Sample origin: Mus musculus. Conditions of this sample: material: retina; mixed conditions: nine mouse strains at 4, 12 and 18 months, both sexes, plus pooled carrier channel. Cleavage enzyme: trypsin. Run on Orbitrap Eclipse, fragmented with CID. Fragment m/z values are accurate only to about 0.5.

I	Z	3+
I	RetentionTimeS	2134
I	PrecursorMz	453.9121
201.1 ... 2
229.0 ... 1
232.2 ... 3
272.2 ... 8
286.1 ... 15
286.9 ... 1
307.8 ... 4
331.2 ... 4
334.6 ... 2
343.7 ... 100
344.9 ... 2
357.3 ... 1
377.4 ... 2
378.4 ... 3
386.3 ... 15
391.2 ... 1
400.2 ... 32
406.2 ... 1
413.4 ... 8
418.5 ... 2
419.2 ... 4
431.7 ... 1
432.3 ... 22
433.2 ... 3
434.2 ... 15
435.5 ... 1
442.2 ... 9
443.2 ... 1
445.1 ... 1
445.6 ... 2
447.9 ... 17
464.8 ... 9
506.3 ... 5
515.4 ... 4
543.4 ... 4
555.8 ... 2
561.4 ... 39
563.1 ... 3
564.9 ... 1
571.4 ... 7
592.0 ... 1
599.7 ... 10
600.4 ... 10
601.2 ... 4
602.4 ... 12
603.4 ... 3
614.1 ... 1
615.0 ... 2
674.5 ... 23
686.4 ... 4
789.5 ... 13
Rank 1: (+304.21)-EHDLETVGR - 99%
Elemental formula: C51[13C]7H95N15[15N]2O20
Calculated mass: 1358.7115 Da
Precursor error: +2.2 ppm
Cleavages seen: 7 of 8
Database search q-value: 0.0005
From protein: Potassium voltage-gated channel subfamily V member 2 (Kcnv2, Q8CFS6)
Protein positions: 377-385
Order not fixed by the main ion series: G8-R9
What each peak is:
y2 232.2
y5-H2O++ 272.2
b2++ 286.1
y3 331.2
b3++ 343.7
y7-H2O++ 386.3
b4++ 400.2
y4 432.3
y4 isotope 433.2
b1 434.2
precursor-H2O+++ 447.9
b5++ 464.8
b6-H2O++ 506.3
b6++ 515.4
y5 561.4
b2 571.4
y6 674.5
b3 686.4
y7 789.5